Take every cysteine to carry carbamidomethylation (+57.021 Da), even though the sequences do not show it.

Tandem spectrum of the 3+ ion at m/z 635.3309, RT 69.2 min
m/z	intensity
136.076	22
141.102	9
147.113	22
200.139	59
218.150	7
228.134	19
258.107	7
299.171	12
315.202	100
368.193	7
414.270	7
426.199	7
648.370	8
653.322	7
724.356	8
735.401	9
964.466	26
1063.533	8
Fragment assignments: 136.076 immonium Y, 147.113 y1+, 200.139 a2+, 218.150 y2+, 228.134 b2+, 258.107 internal-DAA, 299.171 b3+, 315.202 y3+, 368.193 b4-H2O+, 414.270 y4+, 648.370 y6+, 653.322 b7-H2O+, 724.356 b8-H2O+, 735.401 y7+
Possible peptides:
1. NLASVDAAVVNNSYAVPAK as its M+1 isotope (prob. 90%)
Modified residues: none; Elemental formula: C83H135N23O28; Intensity explained: 85%; Backbone bonds with an ion: 8 of 18; Order not fixed by the main ion series: N1-L2, S4-N12, Y14-A15

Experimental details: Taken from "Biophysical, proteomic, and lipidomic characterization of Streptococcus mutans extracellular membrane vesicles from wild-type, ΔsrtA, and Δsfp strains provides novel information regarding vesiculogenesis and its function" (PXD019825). The sample was obtained from Streptococcus mutans serotype C. Recorded for this sample: material: cytoplasmic membrane; medium: Terleckyj defined medium; genotype: sfp deletion. Enzyme: trypsin. The experiment used Q Exactive HF as its mass spectrometer.